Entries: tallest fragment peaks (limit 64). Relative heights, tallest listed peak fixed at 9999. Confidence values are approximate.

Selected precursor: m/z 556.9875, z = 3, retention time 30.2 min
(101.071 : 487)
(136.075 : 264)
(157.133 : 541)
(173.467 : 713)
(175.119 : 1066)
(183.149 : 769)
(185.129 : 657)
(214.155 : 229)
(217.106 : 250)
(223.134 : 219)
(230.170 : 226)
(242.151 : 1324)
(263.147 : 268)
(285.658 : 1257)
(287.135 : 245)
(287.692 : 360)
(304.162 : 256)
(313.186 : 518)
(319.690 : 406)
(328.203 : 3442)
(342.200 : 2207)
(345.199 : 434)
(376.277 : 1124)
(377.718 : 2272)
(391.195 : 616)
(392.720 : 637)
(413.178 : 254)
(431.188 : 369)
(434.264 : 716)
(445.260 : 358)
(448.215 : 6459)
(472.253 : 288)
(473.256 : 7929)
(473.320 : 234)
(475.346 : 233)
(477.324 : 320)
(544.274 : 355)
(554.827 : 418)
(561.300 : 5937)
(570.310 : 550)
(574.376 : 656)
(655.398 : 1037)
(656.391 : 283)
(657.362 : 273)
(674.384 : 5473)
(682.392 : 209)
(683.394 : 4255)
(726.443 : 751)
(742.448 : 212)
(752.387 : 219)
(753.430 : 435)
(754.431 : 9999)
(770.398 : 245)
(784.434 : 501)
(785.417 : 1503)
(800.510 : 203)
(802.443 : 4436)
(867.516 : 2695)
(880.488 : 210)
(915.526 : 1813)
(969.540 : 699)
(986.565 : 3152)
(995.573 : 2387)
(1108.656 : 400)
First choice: (tmt)-DQPIALQLLGSER [99%]
PTMs: a TMT 6/10/11-plex tag on the N-terminus
Elemental formula: C70[13C]4H126N19[15N]O23
Mass error: -0.2 ppm
Matched intensity: 78%
Cleavages seen: 12 of 12
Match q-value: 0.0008
Protein: malate dehydrogenase (NADP(+)) (NADP-mdh, Q9FNS5)
Neutral mass: 1667.941 Da
Order not shown by the fragments: none
Peak labels:
  101.071 imm(Q)
  157.133 internal IA-CO
  175.119 y(1)
  185.129 internal IA
  214.155 internal LQ-CO
  230.170 tag ion
  242.151 internal LQ
  287.135 y(2)-NH3
  304.162 y(2)
  313.186 internal ALQ
  345.199 b(1)
  391.195 y(3)
  392.720 y(7)-H2O++
  431.188 y(4)-NH3
  445.260 a(2)
  448.215 y(4)
  473.256 b(2)
  544.274 y(5)-NH3
  561.300 y(5)
  570.310 b(3)
  655.398 a(4)
  657.362 y(6)-NH3
  674.384 y(6)
  683.394 b(4)
  754.431 b(5)
  784.434 y(7)-H2O
  785.417 y(7)-NH3
  802.443 y(7)
  867.516 b(6)
  915.526 y(8)
  969.540 y(9)-NH3
  986.565 y(9)
  995.573 b(7)
  1108.656 b(8)

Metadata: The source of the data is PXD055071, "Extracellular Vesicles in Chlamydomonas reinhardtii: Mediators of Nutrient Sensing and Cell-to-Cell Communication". Sampled organism(s): Chlamydomonas reinhardtii. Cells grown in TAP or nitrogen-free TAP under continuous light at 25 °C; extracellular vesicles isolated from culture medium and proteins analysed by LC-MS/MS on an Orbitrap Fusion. Recorded for this sample: material: extracellular vesicles from culture medium. Digestion of the proteins employed trypsin. Spectra were recorded on Orbitrap Fusion using HCD fragmentation.